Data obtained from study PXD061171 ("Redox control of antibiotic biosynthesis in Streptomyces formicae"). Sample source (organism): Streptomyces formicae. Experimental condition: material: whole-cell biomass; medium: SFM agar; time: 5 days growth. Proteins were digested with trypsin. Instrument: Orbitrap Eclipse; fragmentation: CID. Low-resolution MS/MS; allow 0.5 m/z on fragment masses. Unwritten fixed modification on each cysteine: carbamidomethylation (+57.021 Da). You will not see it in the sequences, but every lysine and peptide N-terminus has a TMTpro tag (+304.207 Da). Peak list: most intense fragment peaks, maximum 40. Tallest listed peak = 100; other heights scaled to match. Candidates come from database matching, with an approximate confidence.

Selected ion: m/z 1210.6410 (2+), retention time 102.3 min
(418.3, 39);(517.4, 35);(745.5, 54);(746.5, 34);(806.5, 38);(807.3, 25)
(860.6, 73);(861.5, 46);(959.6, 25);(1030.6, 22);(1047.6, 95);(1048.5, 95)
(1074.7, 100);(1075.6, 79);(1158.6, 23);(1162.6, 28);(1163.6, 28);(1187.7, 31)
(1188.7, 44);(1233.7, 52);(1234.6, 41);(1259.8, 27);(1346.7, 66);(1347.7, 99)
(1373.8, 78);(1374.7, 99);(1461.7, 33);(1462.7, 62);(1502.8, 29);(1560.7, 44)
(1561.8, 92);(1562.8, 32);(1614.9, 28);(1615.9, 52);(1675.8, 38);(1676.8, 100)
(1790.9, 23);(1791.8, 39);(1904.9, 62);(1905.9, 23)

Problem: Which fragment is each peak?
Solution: b1 418.3; b2 517.4; b4 745.5; b4 M+1 746.5; y7 806.5; y7 M+1 807.3; b5 860.6; b5 M+1 861.5; b6 959.6; y9-NH3 1030.6; y9 1047.6; b7 1074.7; b7 M+1 1075.6; y10 1162.6; b8 1187.7; y11 1233.7; y11 M+1 1234.6; y12 1346.7; b10 1373.8; y13 1461.7; y14 1560.7; b12 1614.9; y15 1675.8; y16 1790.9

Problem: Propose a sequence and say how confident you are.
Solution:
1. LVLDDVDIADQITACIDAR (99%)

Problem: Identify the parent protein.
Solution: histidine kinase (KY5_5035c, A0A291QF18), residues 357 to 375.

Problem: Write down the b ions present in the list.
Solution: b1, b2, b4, b5, b6, b7, b8, b10 and b12.

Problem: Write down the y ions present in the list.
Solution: y7, y9, y10, y11, y12, y13, y14, y15 and y16.